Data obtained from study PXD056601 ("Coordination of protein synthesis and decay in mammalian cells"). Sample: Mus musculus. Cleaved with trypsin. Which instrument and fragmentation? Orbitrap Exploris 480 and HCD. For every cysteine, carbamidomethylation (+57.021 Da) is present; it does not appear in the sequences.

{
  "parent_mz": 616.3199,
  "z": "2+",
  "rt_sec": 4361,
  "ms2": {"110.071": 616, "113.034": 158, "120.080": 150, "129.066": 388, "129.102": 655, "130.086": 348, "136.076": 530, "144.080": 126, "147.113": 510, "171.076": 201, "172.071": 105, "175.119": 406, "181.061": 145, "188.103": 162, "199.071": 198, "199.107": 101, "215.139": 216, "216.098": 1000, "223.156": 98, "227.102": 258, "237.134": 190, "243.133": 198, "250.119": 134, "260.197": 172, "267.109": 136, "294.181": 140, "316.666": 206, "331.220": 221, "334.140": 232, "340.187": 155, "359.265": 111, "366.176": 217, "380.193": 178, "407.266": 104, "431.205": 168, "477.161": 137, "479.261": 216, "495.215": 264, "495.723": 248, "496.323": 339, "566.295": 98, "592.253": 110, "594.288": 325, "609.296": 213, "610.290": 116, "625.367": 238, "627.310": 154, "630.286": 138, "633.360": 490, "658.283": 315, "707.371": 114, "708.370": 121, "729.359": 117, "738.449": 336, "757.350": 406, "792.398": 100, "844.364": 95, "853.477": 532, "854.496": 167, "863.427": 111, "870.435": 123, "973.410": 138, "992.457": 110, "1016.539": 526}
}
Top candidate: TNYDIEHVIK (99%)
Chemical formula: C55H86N14O18; Bond coverage: 8 of 9; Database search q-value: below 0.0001; Protein match: Annexin A6 (Anxa6, P14824); Neutral mass: 1230.625 Da; Residues the ladder does not order: T1-N2
Annotated peaks: 110.071 = immonium H | 129.102 = y1-H2O | 130.086 = y1-NH3 | 136.076 = immonium Y | 147.113 = y1 | 188.103 = a2 | 199.071 = b2-NH3 | 216.098 = b2 | 260.197 = y2 | 359.265 = y3 | 366.176 = int. EHV | 380.193 = int. IEH | 477.161 = b4-NH3 | 479.261 = int. IEHV | 495.215 = int. DIEH | 496.323 = y4 | 625.367 = y5 | 738.449 = y6 | 853.477 = y7 | 1016.539 = y8
Further peaks fit a co-eluting peptide: EGKPTNVEEDDPELFK (3+, m/z 616.29): 294.181 = y2 | 407.266 = y3 | 627.310 = b6 | 633.360 = y5 | 992.457 = y8